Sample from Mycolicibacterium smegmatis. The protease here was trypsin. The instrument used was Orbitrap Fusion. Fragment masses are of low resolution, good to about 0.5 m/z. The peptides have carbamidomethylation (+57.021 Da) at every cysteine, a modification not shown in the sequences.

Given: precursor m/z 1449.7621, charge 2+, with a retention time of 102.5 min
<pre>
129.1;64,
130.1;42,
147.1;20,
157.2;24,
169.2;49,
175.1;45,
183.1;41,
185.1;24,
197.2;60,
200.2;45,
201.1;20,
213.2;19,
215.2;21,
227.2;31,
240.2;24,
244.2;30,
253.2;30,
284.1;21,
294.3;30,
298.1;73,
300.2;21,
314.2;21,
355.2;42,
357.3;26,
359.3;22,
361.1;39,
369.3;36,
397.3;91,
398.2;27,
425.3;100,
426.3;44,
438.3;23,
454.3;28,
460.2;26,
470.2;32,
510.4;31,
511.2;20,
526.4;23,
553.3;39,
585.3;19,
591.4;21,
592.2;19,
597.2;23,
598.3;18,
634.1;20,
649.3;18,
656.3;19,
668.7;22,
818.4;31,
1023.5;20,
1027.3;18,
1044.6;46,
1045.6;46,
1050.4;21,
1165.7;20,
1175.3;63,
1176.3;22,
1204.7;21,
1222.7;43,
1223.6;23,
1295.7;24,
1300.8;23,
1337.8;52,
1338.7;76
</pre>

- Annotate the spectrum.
  147.1 y1, 361.1 y3, 460.2 y4, 591.4 y5, 818.4 y8, 1044.6 y10, 1337.8 y13, 201.1 b2, 298.1 b3, 397.3 b4, 510.4 b5, 1050.4 b10, 1222.7 b12, 129.1 y1-H2O, 183.1 b2-H2O, 1204.7 b12-H2O, 398.2 b4 13C

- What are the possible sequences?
  * (ac)-SAPVIDKPEAGDPELPPVPEGAVMVTLK: almost certain